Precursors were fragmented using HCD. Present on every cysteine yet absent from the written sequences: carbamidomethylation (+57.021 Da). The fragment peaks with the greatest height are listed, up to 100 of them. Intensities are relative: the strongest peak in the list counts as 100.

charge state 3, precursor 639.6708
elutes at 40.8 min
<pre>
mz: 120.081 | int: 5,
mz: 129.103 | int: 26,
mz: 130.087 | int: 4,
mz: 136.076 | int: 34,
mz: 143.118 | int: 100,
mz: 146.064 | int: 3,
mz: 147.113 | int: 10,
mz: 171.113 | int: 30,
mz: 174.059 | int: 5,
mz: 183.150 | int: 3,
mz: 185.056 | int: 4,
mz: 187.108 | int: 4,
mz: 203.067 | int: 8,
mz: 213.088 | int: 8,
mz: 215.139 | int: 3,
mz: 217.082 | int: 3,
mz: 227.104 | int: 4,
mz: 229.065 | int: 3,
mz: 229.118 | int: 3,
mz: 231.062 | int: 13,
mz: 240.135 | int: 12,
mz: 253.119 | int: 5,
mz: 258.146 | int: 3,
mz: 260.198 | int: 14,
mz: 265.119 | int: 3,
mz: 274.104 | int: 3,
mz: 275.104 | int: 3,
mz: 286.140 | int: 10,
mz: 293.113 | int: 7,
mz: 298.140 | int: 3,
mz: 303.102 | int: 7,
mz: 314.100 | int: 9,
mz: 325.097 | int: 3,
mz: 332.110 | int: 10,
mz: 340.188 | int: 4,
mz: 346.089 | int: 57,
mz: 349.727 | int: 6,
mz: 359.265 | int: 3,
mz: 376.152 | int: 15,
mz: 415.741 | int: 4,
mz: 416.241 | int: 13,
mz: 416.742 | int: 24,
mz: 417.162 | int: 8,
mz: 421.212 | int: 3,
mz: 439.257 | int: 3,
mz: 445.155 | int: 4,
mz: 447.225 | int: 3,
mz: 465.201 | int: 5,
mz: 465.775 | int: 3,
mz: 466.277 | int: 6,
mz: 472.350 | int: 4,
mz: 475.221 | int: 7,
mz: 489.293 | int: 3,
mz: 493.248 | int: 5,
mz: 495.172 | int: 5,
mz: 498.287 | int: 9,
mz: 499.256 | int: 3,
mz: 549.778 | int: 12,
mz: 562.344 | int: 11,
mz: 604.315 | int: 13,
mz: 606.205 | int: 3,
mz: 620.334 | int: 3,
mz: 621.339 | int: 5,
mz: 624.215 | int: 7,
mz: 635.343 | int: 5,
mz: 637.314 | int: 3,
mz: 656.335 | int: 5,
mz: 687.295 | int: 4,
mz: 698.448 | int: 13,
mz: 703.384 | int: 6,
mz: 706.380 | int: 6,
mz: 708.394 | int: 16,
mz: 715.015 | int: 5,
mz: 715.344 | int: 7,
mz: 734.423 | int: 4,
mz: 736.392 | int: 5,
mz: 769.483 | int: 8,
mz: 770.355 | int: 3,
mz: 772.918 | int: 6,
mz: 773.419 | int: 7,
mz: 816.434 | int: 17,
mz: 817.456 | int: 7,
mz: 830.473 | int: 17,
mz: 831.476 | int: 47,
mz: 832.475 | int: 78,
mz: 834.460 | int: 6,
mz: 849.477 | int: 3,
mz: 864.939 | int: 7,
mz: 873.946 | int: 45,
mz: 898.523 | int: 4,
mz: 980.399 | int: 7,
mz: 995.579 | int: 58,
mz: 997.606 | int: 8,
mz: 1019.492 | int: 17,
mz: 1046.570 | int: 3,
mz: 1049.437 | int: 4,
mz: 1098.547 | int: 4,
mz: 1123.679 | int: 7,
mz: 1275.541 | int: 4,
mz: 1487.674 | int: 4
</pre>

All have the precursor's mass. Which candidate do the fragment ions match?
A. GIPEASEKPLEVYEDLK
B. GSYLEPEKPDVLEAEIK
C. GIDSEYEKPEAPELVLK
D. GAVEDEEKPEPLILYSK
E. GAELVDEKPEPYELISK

C, i.e. GIDSEYEKPEAPELVLK. Ion types: b and y; matched: 4 for A, 3 for B, 17 for C, 1 for D and 2 for E.

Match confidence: 0.99
Matched peaks: 129.103 (y1-H2O), 130.087 (y1-NH3), 136.076 (imm(Y)), 143.118 (a2), 147.113 (y1), 171.113 (b2), 258.146 (a3), 260.198 (y2), 286.140 (b3), 298.140 (int(PEA)), 314.100 (int(DSE-H2O)), 332.110 (int(DSE)), 340.188 (int(PEL)), 349.727 (y6²⁺), 359.265 (y3), 421.212 (int(YEK)), 439.257 (int(PELV)), 472.350 (y4), 489.293 (y9-H2O²⁺), 495.172 (int(DSEY)), 562.344 (y10²⁺), 698.448 (y6), 708.394 (y12²⁺), 769.483 (y7), 772.918 (y13²⁺), 773.419 (y13²⁺ iso1), 816.434 (y14²⁺), 864.939 (y15-H2O²⁺), 873.946 (y15²⁺), 898.523 (y8), 995.579 (y9), 1123.679 (y10)